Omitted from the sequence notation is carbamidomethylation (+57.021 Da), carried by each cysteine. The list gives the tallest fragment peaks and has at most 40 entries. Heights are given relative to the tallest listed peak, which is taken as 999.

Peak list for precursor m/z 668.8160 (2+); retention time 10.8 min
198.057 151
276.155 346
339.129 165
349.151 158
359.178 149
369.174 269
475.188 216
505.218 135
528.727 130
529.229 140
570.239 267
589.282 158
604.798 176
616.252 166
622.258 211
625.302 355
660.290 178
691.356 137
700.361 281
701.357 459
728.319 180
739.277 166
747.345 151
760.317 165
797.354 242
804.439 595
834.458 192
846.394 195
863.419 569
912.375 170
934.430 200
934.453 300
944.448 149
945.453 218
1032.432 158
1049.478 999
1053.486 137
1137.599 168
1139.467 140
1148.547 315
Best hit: STVDAYSSHLKE
Conf.: very high, 99%
Modifications: none | Formula: C57H89N15O22 | Calculated monoisotopic mass: 1335.6307 Da | Precursor mass error: -9.9 ppm | Matched intensity: 37% | Cleavages seen: 7 of 11 | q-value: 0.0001 | Peptide ends: one end was not made by the enzyme | Order not shown by the fragments: S7-L10, K11-E12
Fragment assignments:
y2: 276.155
y6: 700.361
y7: 863.419
y8: 934.453
y9: 1049.478
y10: 1148.547
y11²⁺: 625.302
y7-NH3: 846.394
YSSH internal: 475.188

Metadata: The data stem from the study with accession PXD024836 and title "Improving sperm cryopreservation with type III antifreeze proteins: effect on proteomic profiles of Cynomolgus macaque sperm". The study asks how antifreeze protein III (AFP III) protects cynomolgus macaque sperm during cryopreservation. Sperm proteomes of three groups were compared: fresh sperm, sperm frozen-thawed without AFP III, and sperm frozen-thawed with 0.1 µg/ml AFP III. Sample conditions: organism: Macaca fascicularis; material: sperm. Protease: trypsin. MS used: timsTOF Pro.